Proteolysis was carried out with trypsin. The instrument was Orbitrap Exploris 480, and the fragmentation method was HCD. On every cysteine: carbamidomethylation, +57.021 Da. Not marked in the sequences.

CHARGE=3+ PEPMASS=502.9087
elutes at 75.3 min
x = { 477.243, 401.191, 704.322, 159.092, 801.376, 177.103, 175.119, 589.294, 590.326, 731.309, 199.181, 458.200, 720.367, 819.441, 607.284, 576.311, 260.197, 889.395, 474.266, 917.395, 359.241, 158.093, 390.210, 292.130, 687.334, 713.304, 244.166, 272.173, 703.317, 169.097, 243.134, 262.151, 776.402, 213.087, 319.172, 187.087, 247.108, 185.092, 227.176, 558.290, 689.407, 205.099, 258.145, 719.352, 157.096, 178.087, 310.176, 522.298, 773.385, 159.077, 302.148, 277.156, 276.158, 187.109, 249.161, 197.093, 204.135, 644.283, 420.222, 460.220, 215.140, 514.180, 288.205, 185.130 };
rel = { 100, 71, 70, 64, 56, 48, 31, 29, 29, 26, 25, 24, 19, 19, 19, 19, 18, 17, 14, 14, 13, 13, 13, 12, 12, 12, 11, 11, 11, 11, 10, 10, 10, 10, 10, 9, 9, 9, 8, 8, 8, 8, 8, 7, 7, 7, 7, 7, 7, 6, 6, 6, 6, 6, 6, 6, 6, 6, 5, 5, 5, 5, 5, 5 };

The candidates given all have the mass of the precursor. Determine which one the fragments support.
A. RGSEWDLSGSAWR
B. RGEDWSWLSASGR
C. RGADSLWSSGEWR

Which one? B, RGEDWSWLSASGR.

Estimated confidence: almost certain
Peaks accounted for: 175.12 is y1 | 319.17 is y3 | 390.21 is y4 | 477.24 is y5 | 590.33 is y6 | 776.40 is y7 | 458.20 is b4 | 644.28 is b5 | 731.31 is b6 | 917.40 is b7 | 158.09 is y1-NH3 | 302.15 is y3-NH3 | 460.22 is y5-NH3 | 713.30 is b6-H2O | 703.32 is a6 | 889.40 is a7 | 159.09 is immonium W